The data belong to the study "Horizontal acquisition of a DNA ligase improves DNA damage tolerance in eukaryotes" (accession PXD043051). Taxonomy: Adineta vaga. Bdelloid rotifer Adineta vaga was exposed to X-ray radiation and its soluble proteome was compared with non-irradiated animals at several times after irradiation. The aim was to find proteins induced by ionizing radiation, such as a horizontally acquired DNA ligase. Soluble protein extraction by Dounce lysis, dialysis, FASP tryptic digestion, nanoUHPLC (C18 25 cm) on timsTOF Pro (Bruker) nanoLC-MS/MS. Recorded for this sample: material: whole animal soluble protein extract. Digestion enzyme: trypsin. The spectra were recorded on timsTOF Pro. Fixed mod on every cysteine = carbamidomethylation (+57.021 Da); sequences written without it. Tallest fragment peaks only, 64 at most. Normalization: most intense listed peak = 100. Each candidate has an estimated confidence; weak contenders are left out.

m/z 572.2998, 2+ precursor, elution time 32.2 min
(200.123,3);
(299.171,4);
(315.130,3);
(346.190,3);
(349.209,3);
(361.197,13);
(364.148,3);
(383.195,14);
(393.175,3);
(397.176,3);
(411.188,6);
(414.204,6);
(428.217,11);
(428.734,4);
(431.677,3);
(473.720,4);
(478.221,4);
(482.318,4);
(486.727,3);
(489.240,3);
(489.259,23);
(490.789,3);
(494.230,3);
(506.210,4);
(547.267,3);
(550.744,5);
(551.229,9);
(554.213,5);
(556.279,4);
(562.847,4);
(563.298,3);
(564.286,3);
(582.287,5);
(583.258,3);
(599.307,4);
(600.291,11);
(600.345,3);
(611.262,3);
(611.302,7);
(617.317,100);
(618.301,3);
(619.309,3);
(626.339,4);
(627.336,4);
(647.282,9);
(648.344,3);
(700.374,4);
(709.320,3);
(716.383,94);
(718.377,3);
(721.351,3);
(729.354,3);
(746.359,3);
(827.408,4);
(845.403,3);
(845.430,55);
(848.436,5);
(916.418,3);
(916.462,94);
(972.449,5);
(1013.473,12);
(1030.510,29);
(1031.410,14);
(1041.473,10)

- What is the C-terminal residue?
  It is arginine (R).

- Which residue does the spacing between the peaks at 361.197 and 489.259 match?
  A gap of 128.062 fits glutamine (Q), residue mass 128.059.

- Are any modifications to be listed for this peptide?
  No, none.

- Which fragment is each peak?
  299.171: b3
315.130: internal NAE
361.197: y2
411.188: b4-NH3
428.217: b4
489.259: y3
563.298: parent-H2O 2+
599.307: y4-H2O
600.291: y4-NH3
617.317: y4
716.383: y5
827.408: y6-H2O
845.430: y6
916.462: y7
1013.473: y8-NH3
1030.510: y8

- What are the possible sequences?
  LNAEVQQWR
Assignment confidence: 99%

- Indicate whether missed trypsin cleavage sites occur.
  No site was missed.

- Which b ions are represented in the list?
  b3 and b4.

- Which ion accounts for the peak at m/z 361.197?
  At m/z 361.197 the ion is y2, which denotes the last 2 residues (WR), charge 1+.

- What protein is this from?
  Myosin heavy chain (QVE165_LOCUS18469, A0A814LPC1, Adineta steineri), residues 1372 to 1380; it is shared, with other genes numbering 10.